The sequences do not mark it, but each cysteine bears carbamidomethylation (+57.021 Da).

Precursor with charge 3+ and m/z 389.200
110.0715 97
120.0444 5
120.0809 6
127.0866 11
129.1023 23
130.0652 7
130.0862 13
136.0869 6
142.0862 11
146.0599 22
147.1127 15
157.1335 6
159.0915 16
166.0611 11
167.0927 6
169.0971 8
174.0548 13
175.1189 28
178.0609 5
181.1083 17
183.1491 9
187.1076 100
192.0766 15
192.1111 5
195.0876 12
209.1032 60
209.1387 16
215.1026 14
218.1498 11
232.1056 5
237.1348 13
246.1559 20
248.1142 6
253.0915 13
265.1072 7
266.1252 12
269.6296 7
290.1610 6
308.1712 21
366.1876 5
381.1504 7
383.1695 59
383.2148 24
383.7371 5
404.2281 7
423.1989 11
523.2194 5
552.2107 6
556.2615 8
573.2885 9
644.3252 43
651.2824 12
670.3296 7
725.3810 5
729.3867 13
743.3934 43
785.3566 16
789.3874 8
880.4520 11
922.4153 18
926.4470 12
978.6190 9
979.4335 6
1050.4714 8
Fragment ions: immonium H (110.0715), immonium W (159.0915), y1 (175.1189), internal-AH-CO (181.1083), a2 (187.1076), y3^2 (192.1111), internal-AH (209.1032), internal-HV-CO (209.1387), b2 (215.1026), internal-HV (237.1348), y2 (246.1559), internal-VAH (308.1712), y3-NH3 (366.1876), y3 (383.2148), b4 (423.1989), y4-NH3 (556.2615), y4 (573.2885), y5 (644.3252), y6 (743.3934), y7 (880.4520)
Likeliest peptide: DVAHVAW[+3.9949]HAR 0.90
Formula: C51H76N18O14
Calculated monoisotopic mass: 1164.5788 Da
Intensity explained: 54%
Bonds covered: 8 of 9
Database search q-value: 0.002
Measured neutral mass: 1164.578 Da

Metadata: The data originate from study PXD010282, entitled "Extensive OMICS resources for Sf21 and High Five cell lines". Organisms in this study: Spodoptera frugiperda and Trichoplusia ni. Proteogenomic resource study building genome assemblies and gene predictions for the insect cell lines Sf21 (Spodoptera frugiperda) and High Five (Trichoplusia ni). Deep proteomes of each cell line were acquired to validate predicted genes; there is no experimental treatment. Sample conditions: strain: Sf21; material: cells; extract: tryptic peptides, high pH reversed-phase prefractionated; method: MaxQuant Andromeda peak list, HCD FTMS. The peptides result from digestion with trypsin. The peak lists were processed by MaxQuant, which moves fragments of known charge to their 1+ m/z.